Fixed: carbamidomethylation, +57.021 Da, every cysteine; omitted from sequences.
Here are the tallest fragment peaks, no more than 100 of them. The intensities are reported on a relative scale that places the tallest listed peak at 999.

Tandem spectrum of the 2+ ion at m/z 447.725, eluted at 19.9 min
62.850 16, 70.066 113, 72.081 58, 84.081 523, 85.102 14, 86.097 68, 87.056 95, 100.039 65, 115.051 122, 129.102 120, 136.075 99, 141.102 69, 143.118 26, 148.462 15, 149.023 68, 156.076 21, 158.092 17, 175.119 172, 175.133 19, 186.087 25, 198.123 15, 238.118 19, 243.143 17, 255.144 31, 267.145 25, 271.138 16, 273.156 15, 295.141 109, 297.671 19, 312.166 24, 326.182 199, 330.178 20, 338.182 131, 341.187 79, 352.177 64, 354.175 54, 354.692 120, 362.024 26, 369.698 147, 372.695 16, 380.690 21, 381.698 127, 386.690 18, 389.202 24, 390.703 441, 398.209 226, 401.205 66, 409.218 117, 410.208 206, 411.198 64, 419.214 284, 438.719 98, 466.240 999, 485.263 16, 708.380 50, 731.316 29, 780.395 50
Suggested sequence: [+42.0106]-GSK[+114.0429]GAYR
Confidence in the match: almost certain
Share of listed intensity explained: 38%
Protein match: Unconventional myosin-Ie (Myo1e, E9Q634)
Residues: 2-8
Order not fixed by the main ion series: none
Ion assignments:
  466.240 y4
  398.209 y6²⁺
  175.119 y1
  338.182 y2
  354.692 y5²⁺
  409.218 y3
  136.075 immonium Y
  438.719 precursor-H2O²⁺
  100.039 b1
  411.198 b3-H2O
  708.380 y5
  389.202 y6-H2O²⁺
  158.092 y1-NH3

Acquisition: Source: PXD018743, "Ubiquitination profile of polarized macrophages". The sample analysed here came from Mus musculus. Conditions of this sample: material: macrophages; treatment: vehicle (PBS); extract: K-ε-GG ubiquitin remnant peptide enrichment. The digestion used trypsin. Fragmentation: HCD; instrument: Q Exactive.